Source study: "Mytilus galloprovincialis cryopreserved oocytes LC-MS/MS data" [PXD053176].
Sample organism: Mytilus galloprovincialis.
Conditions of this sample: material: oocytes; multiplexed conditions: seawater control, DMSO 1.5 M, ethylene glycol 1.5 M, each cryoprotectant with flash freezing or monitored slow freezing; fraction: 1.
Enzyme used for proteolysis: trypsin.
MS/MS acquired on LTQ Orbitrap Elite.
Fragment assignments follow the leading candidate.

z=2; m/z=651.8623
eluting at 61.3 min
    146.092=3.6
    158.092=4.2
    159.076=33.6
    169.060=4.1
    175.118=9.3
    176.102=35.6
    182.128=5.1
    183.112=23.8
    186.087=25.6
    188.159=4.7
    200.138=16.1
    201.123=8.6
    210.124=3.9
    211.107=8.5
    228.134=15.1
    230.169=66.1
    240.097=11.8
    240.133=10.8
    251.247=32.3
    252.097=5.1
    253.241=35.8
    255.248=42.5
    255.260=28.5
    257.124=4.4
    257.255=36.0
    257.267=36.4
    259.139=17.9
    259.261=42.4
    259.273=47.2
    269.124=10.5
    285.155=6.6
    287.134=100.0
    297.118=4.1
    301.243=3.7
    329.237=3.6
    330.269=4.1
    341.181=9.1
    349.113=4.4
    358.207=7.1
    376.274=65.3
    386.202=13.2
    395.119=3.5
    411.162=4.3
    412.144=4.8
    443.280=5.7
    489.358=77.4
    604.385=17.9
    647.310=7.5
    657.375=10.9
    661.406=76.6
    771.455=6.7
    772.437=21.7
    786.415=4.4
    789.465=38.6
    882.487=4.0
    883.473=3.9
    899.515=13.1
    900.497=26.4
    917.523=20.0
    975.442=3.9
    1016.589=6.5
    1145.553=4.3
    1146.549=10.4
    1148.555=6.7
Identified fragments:
| m/z | ion |
|---|---|
| 376.274 | y1 |
| 489.358 | y2 |
| 604.385 | y3 |
| 661.406 | y4 |
| 789.465 | y5 |
| 917.523 | y6 |
| 1016.589 | y7 |
| 159.076 | b2 |
| 287.134 | b3 |
| 386.202 | b4 |
| 771.455 | y5-18 |
| 772.437 | y5-17 |
| 899.515 | y6-18 |
| 900.497 | y6-17 |
| 269.124 | b3-18 |
| 259.139 | a3 |
| 358.207 | a4 |
| 158.092 | internal GQ-28 |
| 186.087 | internal GQ |
| 200.138 | internal QV-28 |
| 228.134 | internal QV |
| 257.124 | internal QQ |
| 285.155 | internal GQV |
| 230.169 | tag ion |
Sequences that fit:
- TGQVQQGDLK(+229.16) 0.99
Modifications: a TMT 6/10/11-plex tag on K10
Calculated monoisotopic mass: 1301.7142 Da
Precursor mass error: -3.2 ppm
Matched intensity: 56%
Cleavages seen: 8 of 9
Protein: Actin-modulator (MGAL_10B052904, A0A8B6HHG6)
Organism: Mytilus galloprovincialis
Precursor neutral mass: 1301.710 Da
Order taken from the database: T1-G2